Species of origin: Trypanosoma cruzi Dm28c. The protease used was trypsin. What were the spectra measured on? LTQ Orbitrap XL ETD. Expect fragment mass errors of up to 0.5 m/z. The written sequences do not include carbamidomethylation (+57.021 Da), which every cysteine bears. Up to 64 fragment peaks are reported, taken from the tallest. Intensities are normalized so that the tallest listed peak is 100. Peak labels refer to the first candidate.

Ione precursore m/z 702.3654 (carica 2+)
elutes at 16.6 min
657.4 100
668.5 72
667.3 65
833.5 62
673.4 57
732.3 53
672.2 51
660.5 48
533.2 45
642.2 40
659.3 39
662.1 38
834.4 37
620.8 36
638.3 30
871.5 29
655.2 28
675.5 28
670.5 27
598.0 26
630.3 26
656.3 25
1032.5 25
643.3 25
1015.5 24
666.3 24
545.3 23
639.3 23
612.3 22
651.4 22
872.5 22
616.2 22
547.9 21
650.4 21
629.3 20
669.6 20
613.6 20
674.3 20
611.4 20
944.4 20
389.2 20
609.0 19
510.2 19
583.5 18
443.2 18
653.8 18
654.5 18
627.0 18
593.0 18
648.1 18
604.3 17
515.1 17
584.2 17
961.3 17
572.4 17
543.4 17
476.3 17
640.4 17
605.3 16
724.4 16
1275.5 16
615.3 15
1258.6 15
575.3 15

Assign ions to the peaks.
ion	m/z
y3	389.2
y4	476.3
y5	533.2
y6	604.3
y8	732.3
y9	833.5
y10	961.3
y11	1032.5
y14	1275.5
y14++	638.3
b5	443.2
b10	871.5
b12	1015.5
y10-NH3	944.4
y14-NH3	1258.6
b7-NH3	655.2
a6	543.4
b14++ or y14-H2O++	629.3
y9 iso1	834.4

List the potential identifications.
KAATAQTGAAGSNQK (high, 99%)

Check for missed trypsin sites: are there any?
The sequence shows 1: after K1.

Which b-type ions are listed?
b5, b10 and b12.

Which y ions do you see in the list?
y3, y4, y5, y6, y8, y9, y10, y11 and y14.

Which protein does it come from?
COP9 signalosome complex subunit 12 (TCDM_04771, V5BKA5), residues 458 to 472.